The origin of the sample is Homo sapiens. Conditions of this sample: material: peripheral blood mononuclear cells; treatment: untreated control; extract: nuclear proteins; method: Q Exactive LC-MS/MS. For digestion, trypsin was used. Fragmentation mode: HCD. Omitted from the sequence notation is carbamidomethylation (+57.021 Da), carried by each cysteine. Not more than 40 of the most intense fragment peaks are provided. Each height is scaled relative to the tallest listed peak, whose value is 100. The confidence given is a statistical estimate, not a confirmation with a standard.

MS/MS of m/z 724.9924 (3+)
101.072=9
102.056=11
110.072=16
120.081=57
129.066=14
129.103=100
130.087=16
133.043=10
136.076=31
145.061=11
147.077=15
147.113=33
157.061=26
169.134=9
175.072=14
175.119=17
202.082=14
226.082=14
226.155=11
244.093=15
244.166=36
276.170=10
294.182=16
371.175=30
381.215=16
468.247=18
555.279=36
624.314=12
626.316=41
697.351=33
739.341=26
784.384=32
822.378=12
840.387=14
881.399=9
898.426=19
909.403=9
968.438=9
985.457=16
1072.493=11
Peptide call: SGFKGFDTSSSSSNSAASSSFK [near certain, 99%]
Chemical formula: C91H137N25O37
Monoisotopic mass: 2171.9607 Da
Explained intensity: 74%
Bond coverage: 15 of 21
From protein: Nuclear pore complex protein Nup153 (NUP153, P49790)
Species: Homo sapiens
Precursor neutral mass: 2171.955 Da
Residues whose order the peaks leave open: S1-G2, F3-F6
Fragment ions:
101.072=9 "?"
102.056=11 "?"
110.072=16 "?"
120.081=57 "Imm-F"
129.066=14 "?"
129.103=100 "y1-H2O"
130.087=16 "y1-NH3"
133.043=10 "?"
136.076=31 "?"
145.061=11 "b2"
147.077=15 "internal-SS-CO"
147.113=33 "y1"
157.061=26 "internal-SS-H2O"
169.134=9 "?"
175.072=14 "internal-SS"
175.119=17 "?"
202.082=14 "internal-SN"
226.082=14 "?"
226.155=11 "?"
244.093=15 "?"
244.166=36 "?"
276.170=10 "y2-H2O"
294.182=16 "y2"
371.175=30 "?"
381.215=16 "y3"
468.247=18 "y4"
555.279=36 "y5"
624.314=12 "b6"
626.316=41 "y6"
697.351=33 "y7"
739.341=26 "b7"
784.384=32 "y8"
822.378=12 "b8-H2O"
840.387=14 "b8"
881.399=9 "y9-NH3"
898.426=19 "y9"
909.403=9 "b9-H2O"
968.438=9 "y10-NH3"
985.457=16 "y10"
1072.493=11 "y11"